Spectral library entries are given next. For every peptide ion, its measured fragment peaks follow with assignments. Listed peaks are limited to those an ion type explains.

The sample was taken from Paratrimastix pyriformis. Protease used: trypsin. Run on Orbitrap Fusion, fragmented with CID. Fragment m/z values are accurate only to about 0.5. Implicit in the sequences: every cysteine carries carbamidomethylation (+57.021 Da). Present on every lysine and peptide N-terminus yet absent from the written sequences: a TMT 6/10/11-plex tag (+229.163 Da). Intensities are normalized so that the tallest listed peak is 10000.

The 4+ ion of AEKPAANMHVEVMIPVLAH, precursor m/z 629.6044
- 1008.52 = 863 y9
- 990.82 = 2159 b14²⁺
- 933.97 = 378 b13²⁺
- 879.40 = 533 y8
- 787.57 = 1069 b3
- 781.44 = 331 y7 isotope
- 780.40 = 715 y7
- 754.63 = 461 b10²⁺
- 726.35 = 1783 b16³⁺
- 705.32 = 829 b9²⁺
- 693.35 = 898 b15³⁺
- 660.94 = 3757 b14³⁺
- 649.37 = 374 y6
- 636.26 = 980 b8²⁺
- 623.01 = 1409 y11²⁺
- 613.84 = 1328 y11-H2O²⁺
- 579.52 = 10000 b12³⁺
- 571.12 = 1760 b7²⁺ or y16-H2O³⁺
- 546.50 = 5566 b11³⁺
- 536.32 = 1311 y5
- 503.44 = 2225 b10³⁺
- 470.34 = 3306 b9³⁺
Match confidence: 99%